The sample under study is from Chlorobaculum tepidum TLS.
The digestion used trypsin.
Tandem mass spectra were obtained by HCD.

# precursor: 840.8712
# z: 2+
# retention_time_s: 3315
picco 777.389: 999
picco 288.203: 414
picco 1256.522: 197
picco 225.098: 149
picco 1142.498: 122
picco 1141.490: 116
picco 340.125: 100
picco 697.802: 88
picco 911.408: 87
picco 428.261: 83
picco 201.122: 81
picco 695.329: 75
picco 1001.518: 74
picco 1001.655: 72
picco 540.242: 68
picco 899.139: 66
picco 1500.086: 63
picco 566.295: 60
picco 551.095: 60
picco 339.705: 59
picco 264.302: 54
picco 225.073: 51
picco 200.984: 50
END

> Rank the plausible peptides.
TVSHDTESEEYDLR
P(correct): 99%
Other possibilities: none close

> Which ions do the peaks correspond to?
| m/z | ion |
|---|---|
| 201.122 | b2+ |
| 288.203 | y2+ |
| 340.125 | internal-SHD |
| 540.242 | b5+ |
| 566.295 | y4+ |
| 695.329 | y5+ |
| 911.408 | y7+ |
| 1141.490 | y9+ |
| 1142.498 | y9+ isotope |
| 1256.522 | y10+ |

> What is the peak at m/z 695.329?
The signal at m/z 695.329 is annotated y5+: the last 5 residues (EYDLR), charge 1+.

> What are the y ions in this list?
y2, y4, y5, y7, y9 and y10.

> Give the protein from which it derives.
tRNA pseudouridine synthase B (truB, Q8KFS9), residues 92 to 105.

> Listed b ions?
b2 and b5.